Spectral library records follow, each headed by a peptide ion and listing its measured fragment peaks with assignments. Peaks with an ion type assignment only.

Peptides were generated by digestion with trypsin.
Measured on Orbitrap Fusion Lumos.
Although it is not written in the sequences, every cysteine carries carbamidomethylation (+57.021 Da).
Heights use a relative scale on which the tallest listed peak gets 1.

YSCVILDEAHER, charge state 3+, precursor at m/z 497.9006
110.071;0.14[imm H] 133.043;0.12[imm C(cam)] 136.075;0.81[imm Y]
223.107;0.26[a2+] 251.102;0.10[b2+] 304.160;0.07[y2+]
347.137;0.14[SCV internal] 373.189;0.08[CVI internal] 393.122;0.08[b3-H2O+]
441.219;0.12[y3+] 512.258;0.14[y4+] 541.283;0.07[y9++]
641.298;0.23[y5+] 756.324;0.58[y6+] 869.408;1.00[y7+]
982.491;0.74[y8+] 1081.558;0.13[y9+] 1241.589;0.12[y10+]
1328.616;0.08[y11+]
P(correct): 0.99